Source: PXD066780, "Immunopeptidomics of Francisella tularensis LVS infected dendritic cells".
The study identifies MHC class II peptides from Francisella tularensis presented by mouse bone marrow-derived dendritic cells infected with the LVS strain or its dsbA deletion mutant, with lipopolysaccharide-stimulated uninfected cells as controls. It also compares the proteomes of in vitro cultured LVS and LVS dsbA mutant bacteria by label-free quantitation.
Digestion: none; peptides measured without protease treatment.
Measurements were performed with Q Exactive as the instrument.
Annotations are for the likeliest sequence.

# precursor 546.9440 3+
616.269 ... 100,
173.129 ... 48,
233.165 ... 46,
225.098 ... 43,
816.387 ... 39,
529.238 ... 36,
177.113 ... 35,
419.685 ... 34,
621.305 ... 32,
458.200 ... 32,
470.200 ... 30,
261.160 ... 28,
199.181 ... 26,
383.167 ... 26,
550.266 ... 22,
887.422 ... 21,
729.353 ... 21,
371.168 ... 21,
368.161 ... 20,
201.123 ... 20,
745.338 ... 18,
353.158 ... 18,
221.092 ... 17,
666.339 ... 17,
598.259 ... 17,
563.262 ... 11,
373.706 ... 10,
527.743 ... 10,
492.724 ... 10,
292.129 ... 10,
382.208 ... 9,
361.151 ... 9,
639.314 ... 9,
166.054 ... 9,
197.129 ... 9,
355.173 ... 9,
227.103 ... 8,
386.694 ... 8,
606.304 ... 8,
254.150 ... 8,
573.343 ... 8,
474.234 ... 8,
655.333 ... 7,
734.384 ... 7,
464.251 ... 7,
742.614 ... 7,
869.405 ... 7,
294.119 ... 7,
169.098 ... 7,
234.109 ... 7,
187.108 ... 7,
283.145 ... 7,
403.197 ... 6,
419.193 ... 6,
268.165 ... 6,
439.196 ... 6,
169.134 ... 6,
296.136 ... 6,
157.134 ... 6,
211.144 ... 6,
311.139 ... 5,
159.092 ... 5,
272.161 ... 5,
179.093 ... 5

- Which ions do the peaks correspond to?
  234.109 -> y2; 371.168 -> y3; 458.200 -> y4; 529.238 -> y5; 616.269 -> y6; 729.353 -> y7; 816.387 -> y8; 887.422 -> y9; 261.160 -> b2; 639.314 -> b6; 353.158 -> y3-H2O; 221.092 -> y4-NH3^2; 598.259 -> y6-H2O; 869.405 -> y9-H2O; 621.305 -> b6-H2O; 734.384 -> b7-H2O; 233.165 -> a2; 173.129 -> int SI-CO; 201.123 -> int SI; 225.098 -> int SH; 254.150 -> int ASI-H2O; 272.161 -> int ASI; 283.145 -> int FY-CO; 292.129 -> int YGA; 296.136 -> int ASH; 311.139 -> int FY; 368.161 -> int FYG; 383.167 -> int SASH; 439.196 -> int FYGA

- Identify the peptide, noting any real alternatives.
  * IFYGASIASLSASHSQ, 99%

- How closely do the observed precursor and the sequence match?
  The computed m/z is 546.9423; the error is therefore +3.2 ppm.

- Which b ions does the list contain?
  b2 and b6.